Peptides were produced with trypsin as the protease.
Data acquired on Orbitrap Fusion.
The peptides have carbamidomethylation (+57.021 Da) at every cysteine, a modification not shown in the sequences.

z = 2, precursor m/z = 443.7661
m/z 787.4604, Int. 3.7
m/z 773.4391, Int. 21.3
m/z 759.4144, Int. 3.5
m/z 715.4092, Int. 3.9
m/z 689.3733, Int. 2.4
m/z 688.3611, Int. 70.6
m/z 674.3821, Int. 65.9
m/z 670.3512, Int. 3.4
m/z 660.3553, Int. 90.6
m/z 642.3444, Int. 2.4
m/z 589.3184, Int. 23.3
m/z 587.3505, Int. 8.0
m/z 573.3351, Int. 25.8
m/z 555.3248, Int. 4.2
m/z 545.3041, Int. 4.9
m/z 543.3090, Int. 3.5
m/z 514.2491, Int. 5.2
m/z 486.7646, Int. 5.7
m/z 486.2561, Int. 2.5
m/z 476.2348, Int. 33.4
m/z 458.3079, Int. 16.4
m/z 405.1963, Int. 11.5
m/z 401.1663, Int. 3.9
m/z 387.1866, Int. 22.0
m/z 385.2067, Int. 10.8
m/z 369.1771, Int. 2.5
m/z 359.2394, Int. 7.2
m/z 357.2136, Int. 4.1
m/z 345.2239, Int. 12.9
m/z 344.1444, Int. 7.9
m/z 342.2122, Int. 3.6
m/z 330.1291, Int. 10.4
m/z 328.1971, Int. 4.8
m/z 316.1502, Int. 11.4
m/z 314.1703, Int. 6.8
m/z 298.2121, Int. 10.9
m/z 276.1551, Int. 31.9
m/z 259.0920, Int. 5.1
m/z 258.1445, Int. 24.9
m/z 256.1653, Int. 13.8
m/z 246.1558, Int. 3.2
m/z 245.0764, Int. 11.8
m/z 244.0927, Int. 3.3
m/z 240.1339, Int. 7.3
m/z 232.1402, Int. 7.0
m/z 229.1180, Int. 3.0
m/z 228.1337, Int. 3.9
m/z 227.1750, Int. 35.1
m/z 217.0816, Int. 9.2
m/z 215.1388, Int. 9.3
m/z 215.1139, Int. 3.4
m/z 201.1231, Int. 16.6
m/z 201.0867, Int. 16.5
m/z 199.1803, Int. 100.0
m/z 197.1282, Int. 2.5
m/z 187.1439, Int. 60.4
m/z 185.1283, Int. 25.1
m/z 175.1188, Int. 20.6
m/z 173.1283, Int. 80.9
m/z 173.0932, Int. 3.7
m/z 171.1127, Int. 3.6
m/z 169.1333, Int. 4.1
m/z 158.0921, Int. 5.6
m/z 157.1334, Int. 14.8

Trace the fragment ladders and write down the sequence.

The neutral mass calculated from the precursor m/z 443.7661 and charge 2+ is 885.518 Da.

y ions in order from the C-terminus, measured from water plus a proton (19.018):
y2 276.1551: +257.1373 = a gap that could be E + K, or R + T
y3 405.1963: +129.0412 = E
y4 476.2348: +71.0385 = A
y5 589.3184: +113.0836 = L/I
y6 660.3553: +71.0369 = A
y7 773.4391: +113.0838 = L/I
The last y ion falls 113.09 short of MH+, which corresponds to L/I

Starting from a proton (1.007), the b series reads from the N-terminus:
b2 227.1750: +226.1677 = perhaps L/I + L/I
b3 298.2121: +71.0371 = A

Putting the steps together: LLALAE[gap 257.1373]. This is not a full sequence. Leu and Ile weigh the same, so both are written L.

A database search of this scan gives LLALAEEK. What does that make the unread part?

257.1373 = EK (calculated 257.138)
Whole peptide: calculated 885.517 Da, measured 885.518.

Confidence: 99%
Annotated peaks: 199.1803: a2; 227.1750: b2; 256.1653: int ALA; 258.1445: y2-H2O; 276.1551: y2; 298.2121: b3; 314.1703: int LAE; 330.1291: int AEE; 385.2067: int ALAE; 387.1866: y3-H2O; 405.1963: y3; 476.2348: y4; 589.3184: y5; 642.3444: y6-H2O; 660.3553: y6; 773.4391: y7
Probable second peptide in the scan: SLDEVIGR (2+), giving 175.1188: y1; 201.1231: b2; 232.1402: y2; 316.1502: b3; 345.2239: y3; 573.3351: y5; 688.3611: y6